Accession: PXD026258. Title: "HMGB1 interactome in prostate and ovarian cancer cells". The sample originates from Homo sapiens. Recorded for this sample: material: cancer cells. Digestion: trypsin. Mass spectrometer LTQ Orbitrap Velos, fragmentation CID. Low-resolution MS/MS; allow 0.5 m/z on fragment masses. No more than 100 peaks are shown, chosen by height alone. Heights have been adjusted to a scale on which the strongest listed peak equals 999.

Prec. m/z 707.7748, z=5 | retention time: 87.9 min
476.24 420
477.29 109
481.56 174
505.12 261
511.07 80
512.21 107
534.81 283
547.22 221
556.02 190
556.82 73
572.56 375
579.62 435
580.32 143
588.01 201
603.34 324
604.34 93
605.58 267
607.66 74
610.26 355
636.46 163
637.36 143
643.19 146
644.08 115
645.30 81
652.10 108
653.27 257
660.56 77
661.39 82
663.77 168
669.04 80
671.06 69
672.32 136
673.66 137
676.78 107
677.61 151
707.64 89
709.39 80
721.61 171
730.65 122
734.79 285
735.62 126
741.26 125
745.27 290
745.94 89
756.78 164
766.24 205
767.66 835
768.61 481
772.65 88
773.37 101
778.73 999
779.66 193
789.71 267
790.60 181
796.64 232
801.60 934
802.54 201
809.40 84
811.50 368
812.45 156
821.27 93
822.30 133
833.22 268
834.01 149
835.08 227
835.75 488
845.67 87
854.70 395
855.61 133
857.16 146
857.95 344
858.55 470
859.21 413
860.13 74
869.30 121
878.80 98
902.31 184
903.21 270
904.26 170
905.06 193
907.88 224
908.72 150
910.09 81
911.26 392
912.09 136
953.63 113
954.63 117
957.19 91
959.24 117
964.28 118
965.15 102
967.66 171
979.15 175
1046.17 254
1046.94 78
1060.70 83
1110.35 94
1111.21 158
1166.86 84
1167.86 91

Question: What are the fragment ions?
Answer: y5 (476.24), y6 (547.22), y7 (660.56), y16^2 (854.70), y17^2 (911.26), y18^2 (967.66), b17^2 (801.60), b18^2 (857.95), b18^3 (572.56), b19^3 (610.26), b20^2 (979.15), b21^2 (1060.70), b23^2 (1167.86), y5 13C (477.29)

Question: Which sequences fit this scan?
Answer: TTSHGRVGATAAVYSAAILEYLTAEVLELAGNASK (prob. 99%)